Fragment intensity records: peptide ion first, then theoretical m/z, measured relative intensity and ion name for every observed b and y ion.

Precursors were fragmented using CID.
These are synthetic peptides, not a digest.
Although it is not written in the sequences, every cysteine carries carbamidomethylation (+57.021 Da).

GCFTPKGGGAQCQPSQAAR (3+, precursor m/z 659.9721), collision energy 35
• (218.059 3.0) b2
• (223.130 0.2) y4^2
• (246.156 1.3) y2
• (315.172 10.1) y6^2
• (317.193 3.0) y3
• (346.165 1.1) b6^2
• (365.128 4.3) b3
• (379.201 1.4) y7^2
• (403.187 1.1) b8^2
• (431.697 2.0) b9^2
• (445.252 4.3) y4
• (459.217 13.5) y8^2
• (466.175 11.1) b4
• (467.216 4.2) b10^2
• (523.246 8.5) y9^2
• (531.245 16.4) b11^2
• (532.284 13.8) y5
• (563.228 5.7) b5
• (587.275 10.3) y11^2
• (611.261 32.8) b12^2
• (629.337 100.0) y6
• (644.297 21.8) y13^2
• (675.290 48.5) b13^2
• (691.323 7.0) b6
• (708.344 4.1) y14^2
• (723.816 3.5) b14^2
• (748.345 10.7) b7
• (756.870 19.6) y15^2
• (757.395 28.2) y7
• (767.332 3.4) b15^2
• (805.366 3.9) b8
• (807.394 11.6) y16^2
• (831.362 13.6) b16^2
• (862.388 3.7) b9
• (880.928 25.8) y17^2
• (917.426 15.5) y8
• (933.425 8.1) b10
• (960.944 0.3) y18^2
• (1045.484 1.3) y9
• (1061.483 9.3) b11
• (1116.521 0.4) y10
• (1173.543 2.6) y11
• (1221.514 3.3) b12
• (1230.564 0.3) y12
• (1287.586 0.2) y13
• (1349.573 3.7) b13

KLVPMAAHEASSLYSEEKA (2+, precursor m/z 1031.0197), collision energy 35
• (341.255 8.2) b3
• (347.193 3.3) y3
• (438.307 1.1) b4
• (476.235 2.3) y4
• (489.265 0.7) b9^2
• (507.243 0.9) y9^2
• (524.784 1.2) b10^2
• (563.267 12.4) y5
• (568.300 1.1) b11^2
• (569.348 3.7) b5
• (607.283 1.8) y11^2
• (640.385 5.5) b6
• (668.358 2.7) b13^2
• (675.812 3.1) y12^2
• (711.331 12.2) y13^2
• (711.422 12.2) b7
• (726.330 12.7) y6
• (746.849 2.2) y14^2
• (749.890 7.0) b14^2
• (793.406 3.8) b15^2
• (812.370 3.5) y15^2
• (839.415 7.8) y7
• (848.481 16.5) b8
• (857.927 7.7) b16^2
• (860.896 100.0) y16^2
• (910.430 27.5) y17^2
• (922.448 40.6) b17^2
• (926.447 11.2) y8
• (966.972 22.2) y18^2
• (977.524 31.0) b9
• (986.496 46.3) b18^2
• (1013.479 61.5) y9
• (1048.561 10.5) b10
• (1084.516 21.7) y10
• (1135.593 8.6) b11
• (1213.558 16.6) y11
• (1222.625 5.9) b12
• (1335.709 16.0) b13
• (1350.617 27.1) y12
• (1421.654 13.5) y13
• (1492.691 8.2) y14
• (1498.772 19.9) b14
• (1585.804 7.3) b15
• (1623.732 2.2) y15
• (1714.847 11.5) b16
• (1720.785 58.1) y16
• (1819.853 1.4) y17
• (1843.890 7.8) b17
• (1932.937 0.2) y18

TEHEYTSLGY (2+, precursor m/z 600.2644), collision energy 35
• (182.081 16.9) y1
• (231.098 0.4) b2
• (239.103 51.4) y2
• (330.635 0.4) b5^2
• (352.187 11.5) y3
• (368.156 1.2) b3
• (424.675 0.3) b7^2
• (439.219 12.7) y4
• (481.217 5.3) b8^2
• (485.219 0.3) y8^2
• (497.199 2.8) b4
• (509.727 21.5) b9^2
• (540.266 12.3) y5
• (549.741 0.2) y9^2
• (660.262 13.6) b5
• (703.330 3.0) y6
• (761.310 16.5) b6
• (832.372 1.9) y7
• (848.342 13.2) b7
• (961.426 100.0) b8
• (969.431 1.6) y8
• (1018.448 50.1) b9
• (1098.474 0.1) y9

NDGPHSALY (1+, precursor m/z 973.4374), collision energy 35
• (287.099 0.3) b3
• (295.165 1.4) y2
• (366.202 0.6) y3
• (384.151 0.8) b4
• (453.234 0.3) y4
• (521.210 7.6) b5
• (590.293 15.9) y5
• (608.242 15.4) b6
• (679.279 38.2) b7
• (687.346 4.8) y6
• (744.367 52.4) y7
• (792.363 100.0) b8
• (859.394 4.2) y8

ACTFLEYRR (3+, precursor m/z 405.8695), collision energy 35
• (166.114 0.1) y2^2
• (175.119 0.5) y1
• (232.075 10.6) b2
• (247.645 7.9) y3^2
• (312.167 0.4) y4^2
• (333.123 1.3) b3
• (368.709 1.6) y5^2
• (442.243 11.9) y6^2
• (480.191 0.2) b4
• (492.767 100.0) y7^2
• (521.245 0.2) b8^2
• (572.782 11.7) y8^2
• (593.275 1.9) b5
• (722.318 0.9) b6
• (736.410 0.1) y5
• (883.478 0.1) y6

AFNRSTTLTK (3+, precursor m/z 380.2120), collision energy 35
• (147.113 0.7) y1
• (181.126 0.4) y3^2
• (219.113 19.2) b2
• (231.650 2.6) y4^2
• (245.132 3.8) b4^2
• (248.160 2.3) y2
• (282.174 0.7) y5^2
• (288.648 3.3) b5^2
• (325.690 5.9) y6^2
• (333.156 0.4) b3
• (339.172 6.9) b6^2
• (361.245 8.4) y3
• (389.696 0.8) b7^2
• (403.740 2.7) y7^2
• (446.238 1.1) b8^2
• (460.762 100.0) y8^2
• (462.292 18.6) y4
• (489.257 1.7) b4
• (496.762 1.1) b9^2
• (534.296 33.9) y9^2
• (563.340 3.4) y5
• (576.289 0.8) b5
• (650.372 2.1) y6
• (677.337 1.8) b6
• (778.384 0.1) b7
• (891.468 0.1) b8

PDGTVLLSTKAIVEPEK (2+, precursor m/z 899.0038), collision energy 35
• (270.108 3.5) b3
• (276.155 2.8) y2
• (371.156 7.5) b4
• (373.208 51.3) y3
• (457.271 0.8) y8^2
• (470.225 11.7) b5
• (502.251 20.6) y4
• (507.795 1.4) y9^2
• (542.306 2.7) b11^2
• (551.311 1.2) y10^2
• (583.309 16.3) b6
• (601.319 24.6) y5
• (607.853 4.6) y11^2
• (648.382 0.9) b13^2
• (664.395 7.8) y12^2
• (696.393 17.2) b7
• (713.929 10.8) y13^2
• (714.403 20.4) y6
• (761.430 3.6) b15^2
• (764.453 4.0) y14^2
• (783.425 14.7) b8
• (785.440 43.8) y7
• (792.964 99.9) y15^2
• (825.951 12.6) b16^2
• (850.477 16.7) y16^2
• (884.472 5.2) b9
• (913.535 18.9) y8
• (1012.567 19.1) b10
• (1014.583 27.2) y9
• (1083.604 20.9) b11
• (1101.615 100.0) y10
• (1196.688 37.7) b12
• (1214.699 67.5) y11
• (1295.757 43.1) b13
• (1327.783 56.5) y12
• (1424.800 77.5) b14
• (1426.852 14.9) y13
• (1521.852 1.1) b15
• (1650.895 2.6) b16
• (1699.948 0.5) y16

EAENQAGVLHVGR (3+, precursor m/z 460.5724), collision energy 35
• (166.108 0.1) y3^2
• (175.119 0.5) y1
• (201.087 1.7) b2
• (232.140 1.5) y2
• (234.638 4.6) y4^2
• (291.180 19.3) y5^2
• (330.130 0.5) b3
• (331.209 3.3) y3
• (340.714 17.6) y6^2
• (369.224 100.0) y7^2
• (404.743 97.7) y8^2
• (444.173 2.6) b4
• (468.772 19.9) y9^2
• (525.254 0.4) b10^2
• (525.794 43.3) y10^2
• (572.231 1.3) b5
• (574.788 1.3) b11^2
• (581.352 14.3) y5
• (590.315 19.3) y11^2
• (603.299 0.1) b12^2
• (643.268 0.2) b6
• (680.420 0.2) y6
• (700.290 0.1) b7
• (737.442 1.1) y7
• (799.358 0.2) b8
• (808.479 0.3) y8

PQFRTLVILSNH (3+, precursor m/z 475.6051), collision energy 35
• (156.077 15.2) y1
• (179.079 0.1) y3^2
• (226.119 13.3) b2
• (235.622 5.0) y4^2
• (265.148 2.9) b4^2
• (270.120 7.1) y2
• (292.164 10.8) y5^2
• (315.672 5.7) b5^2
• (341.698 3.3) y6^2
• (357.152 31.7) y3
• (372.214 43.0) b6^2
• (373.187 17.6) b3
• (398.240 1.1) y7^2
• (421.748 100.0) b7^2
• (448.764 1.5) y8^2
• (470.236 23.4) y4
• (478.290 4.8) b8^2
• (526.814 5.6) y9^2
• (529.288 6.6) b4
• (534.832 20.1) b9^2
• (578.348 4.1) b10^2
• (583.320 61.9) y5
• (600.348 53.9) y10^2
• (630.336 3.0) b5
• (664.378 39.2) y11^2
• (682.388 15.3) y6
• (743.420 23.7) b6
• (795.472 1.1) y7
• (842.488 39.9) b7
• (896.520 0.8) y8
• (955.572 11.0) b8
• (1068.656 0.4) b9
• (1155.688 0.4) b10

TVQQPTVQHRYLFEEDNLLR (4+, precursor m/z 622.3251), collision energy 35
• (175.119 0.9) y1
• (201.123 43.4) b2
• (201.147 43.4) y3^2
• (258.169 6.3) y4^2
• (288.203 12.3) y2
• (315.682 3.3) y5^2
• (329.182 11.0) b3
• (380.203 3.2) y6^2
• (392.548 0.8) b10^3
• (401.287 4.9) y3
• (444.725 2.2) y7^2
• (457.241 6.7) b4
• (484.597 5.6) b12^3
• (489.925 0.9) y11^3
• (510.267 3.3) b9^2
• (515.330 12.9) y4
• (518.259 1.8) y8^2
• (533.619 3.3) b13^3
• (535.611 4.3) y12^3
• (554.293 3.8) b5
• (576.634 5.8) b14^3
• (578.297 4.1) y13^3
• (611.320 3.1) y14^3
• (630.357 15.1) y5
• (655.341 3.7) b6
• (656.333 0.1) y10^2
• (657.990 5.4) b16^3
• (669.849 2.3) b11^2
• (677.353 100.0) y16^3
• (696.004 4.5) b17^3
• (720.039 53.4) y17^3
• (734.383 6.9) y11^2
• (759.400 21.5) y6
• (795.749 19.0) y19^3
• (799.926 4.2) b13^2
• (802.913 4.8) y12^2
• (864.447 4.1) b14^2
• (888.442 9.7) y7
• (1035.510 4.3) y8
• (1079.556 0.3) y17^2
• (1100.045 1.2) b18^2
• (1311.658 0.5) y10

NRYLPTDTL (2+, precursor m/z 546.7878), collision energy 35
• (322.679 0.3) b5^2
• (373.203 0.5) b6^2
• (434.215 24.7) b3
• (449.224 2.0) y4
• (481.241 100.0) b8^2
• (546.277 0.3) y5
• (547.299 41.0) b4
• (644.352 2.7) b5
• (659.361 2.9) y6
• (745.399 12.7) b6
• (822.424 3.8) y7
• (860.426 16.3) b7
• (961.474 9.8) b8
• (978.525 0.1) y8